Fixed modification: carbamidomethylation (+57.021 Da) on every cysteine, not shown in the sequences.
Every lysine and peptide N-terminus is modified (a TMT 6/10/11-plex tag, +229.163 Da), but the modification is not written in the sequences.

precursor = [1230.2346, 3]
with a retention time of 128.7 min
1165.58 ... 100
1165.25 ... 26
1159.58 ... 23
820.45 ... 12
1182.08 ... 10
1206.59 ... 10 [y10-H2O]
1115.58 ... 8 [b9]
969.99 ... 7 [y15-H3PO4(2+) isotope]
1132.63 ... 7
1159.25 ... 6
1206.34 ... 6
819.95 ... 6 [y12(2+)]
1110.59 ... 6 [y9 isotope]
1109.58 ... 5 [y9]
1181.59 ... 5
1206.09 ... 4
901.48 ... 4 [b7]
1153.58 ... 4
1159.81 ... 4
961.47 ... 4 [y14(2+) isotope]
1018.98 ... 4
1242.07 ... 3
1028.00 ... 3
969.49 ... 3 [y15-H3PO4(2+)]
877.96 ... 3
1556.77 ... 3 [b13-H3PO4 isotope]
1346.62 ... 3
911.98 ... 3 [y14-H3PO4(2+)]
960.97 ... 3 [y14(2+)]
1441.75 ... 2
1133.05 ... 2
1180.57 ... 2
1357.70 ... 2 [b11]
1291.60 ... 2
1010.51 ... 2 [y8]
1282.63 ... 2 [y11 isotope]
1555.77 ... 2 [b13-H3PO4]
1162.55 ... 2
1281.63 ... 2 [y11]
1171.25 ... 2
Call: SPVVSSDVDEIT(+79.97)DDS(+79.97)DKGDVSYTLEELR, probability 90%
Modified residues: phosphorylation on T12 and phosphorylation on S15 | Chemical formula: C144[13C]8H246N34[15N]2O65P2 | Monoisotopic mass: 3687.6735 Da | Mass error: +2.3 ppm | Bonds covered: 8 of 27 | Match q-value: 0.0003 | Protein: DNA 3'-5' helicase (PF3D7_1429900, Q8ILG5) | Taxon: Plasmodium falciparum | Measured neutral mass: 3687.682 Da | Order not shown by the fragments: S1-D7, V8-D9, E10-I11, T12-D14, S15-D16, G18-D19, S21-R28

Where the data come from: The sample comes from Plasmodium falciparum 3D7. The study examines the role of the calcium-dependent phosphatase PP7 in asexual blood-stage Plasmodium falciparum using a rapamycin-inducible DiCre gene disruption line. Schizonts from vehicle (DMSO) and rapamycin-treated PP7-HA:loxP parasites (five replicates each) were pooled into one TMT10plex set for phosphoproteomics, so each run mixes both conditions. Sample details: strain: 3D7 DiCre PP7-HA:loxP; material: schizonts (saponin-lysed parasite pellet); medium: RPMI 1640 with Albumax II in human erythrocytes; extract: SMOAC phosphopeptide enrichment, basic reversed-phase fractionation; tmt channels: vehicle (DMSO) vs rapamycin-induced PP7 disruption, 5 each; fraction: fraction 4. The proteins were cleaved with trypsin. Data were collected with CID fragmentation on Orbitrap Eclipse.